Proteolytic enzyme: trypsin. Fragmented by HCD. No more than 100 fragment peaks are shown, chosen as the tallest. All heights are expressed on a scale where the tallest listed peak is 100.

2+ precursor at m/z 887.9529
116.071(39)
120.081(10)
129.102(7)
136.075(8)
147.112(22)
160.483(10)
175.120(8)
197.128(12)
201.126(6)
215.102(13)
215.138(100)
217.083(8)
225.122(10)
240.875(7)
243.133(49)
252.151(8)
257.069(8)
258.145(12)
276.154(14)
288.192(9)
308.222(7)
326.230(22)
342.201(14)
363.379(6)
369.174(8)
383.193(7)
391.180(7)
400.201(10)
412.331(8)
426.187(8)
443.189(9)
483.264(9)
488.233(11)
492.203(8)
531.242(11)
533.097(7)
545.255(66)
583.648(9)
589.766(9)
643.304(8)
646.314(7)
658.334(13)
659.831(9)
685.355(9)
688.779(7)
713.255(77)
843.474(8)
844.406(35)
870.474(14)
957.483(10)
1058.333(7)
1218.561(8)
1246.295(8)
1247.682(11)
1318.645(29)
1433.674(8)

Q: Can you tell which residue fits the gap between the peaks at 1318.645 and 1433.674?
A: Gap 115.029: aspartate (D), residue mass 115.027.

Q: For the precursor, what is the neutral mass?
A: (m/z − 1.00728) × 2 = 1773.891 Da.

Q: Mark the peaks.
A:
147.112	y1
276.154	y2
391.180	y3
488.233	y4
545.255	y5
658.334	y6
844.406	y7
1318.645	y11
659.831	y11^2
1433.674	y12
243.133	b2
342.201	b3
129.102	y1-18
258.145	y2-18
225.122	b2-18
215.138	a2
215.102	int. VD
383.193	int. IGPN[Deamidated]
136.075	immonium Y

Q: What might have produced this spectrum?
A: EIVDPTYLWIGPN[Deamidated]EK
P(correct): 99%

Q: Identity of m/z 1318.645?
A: m/z 1318.645, ion y11, the last 11 residues (PTYLWIGPNEK), charge 1+.

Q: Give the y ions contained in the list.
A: y1, y2, y3, y4, y5, y6, y7, y11 and y12.

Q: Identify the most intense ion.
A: The identity of the m/z 215.138 peak is a2: the first 2 residues (EI), charge 1+, minus CO.